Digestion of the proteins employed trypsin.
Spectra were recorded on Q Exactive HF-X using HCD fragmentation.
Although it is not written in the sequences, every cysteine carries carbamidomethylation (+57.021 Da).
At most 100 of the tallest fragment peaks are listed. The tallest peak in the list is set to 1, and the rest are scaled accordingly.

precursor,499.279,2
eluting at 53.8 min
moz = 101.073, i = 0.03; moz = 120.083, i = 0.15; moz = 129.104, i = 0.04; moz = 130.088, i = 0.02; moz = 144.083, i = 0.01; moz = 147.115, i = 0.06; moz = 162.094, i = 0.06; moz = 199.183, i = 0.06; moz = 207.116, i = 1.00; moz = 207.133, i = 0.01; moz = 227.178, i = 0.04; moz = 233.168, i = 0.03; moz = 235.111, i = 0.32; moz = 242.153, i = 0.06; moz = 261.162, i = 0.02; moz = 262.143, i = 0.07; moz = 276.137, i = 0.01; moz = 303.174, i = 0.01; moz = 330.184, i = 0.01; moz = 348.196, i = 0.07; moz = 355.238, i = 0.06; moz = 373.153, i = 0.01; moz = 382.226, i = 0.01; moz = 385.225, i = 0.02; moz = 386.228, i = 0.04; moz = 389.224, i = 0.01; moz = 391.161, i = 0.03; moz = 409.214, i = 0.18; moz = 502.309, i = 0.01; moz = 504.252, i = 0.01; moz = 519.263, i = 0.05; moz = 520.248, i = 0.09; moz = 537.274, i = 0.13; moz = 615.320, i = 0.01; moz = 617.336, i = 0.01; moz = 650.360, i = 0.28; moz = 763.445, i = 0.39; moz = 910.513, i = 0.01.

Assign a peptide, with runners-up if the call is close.
SFLLQFDK
Est. probability: 99%
Also possible: none

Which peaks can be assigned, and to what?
{"imm(Q)": 101.073, "imm(F)": 120.083, "y1-H2O": 129.104, "y1-NH3": 130.088, "y1": 147.115, "int. LL-CO": 199.183, "a2": 207.116, "int. LL": 227.178, "int. FL-CO": 233.168, "b2": 235.111, "int. LQ": 242.153, "int. FL": 261.162, "y2": 262.143, "int. QF": 276.137, "b3-H2O": 330.184, "b3": 348.196, "int. LLQ": 355.238, "y6^2": 382.226, "int. LQF": 389.224, "y3": 409.214, "int. FLLQ": 502.309, "int. LQFD": 504.252, "y4-H2O": 519.263, "y4-NH3": 520.248, "y4": 537.274, "y5": 650.360, "y6": 763.445, "y7": 910.513}

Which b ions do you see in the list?
b2 and b3.

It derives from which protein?
Antibiotic biosynthesis monooxygenase (CKN69_08205, A0A2R7ZZA3, Carnobacterium divergens), residues 86 to 93 (shared; other genes: 1).

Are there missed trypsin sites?
None were missed.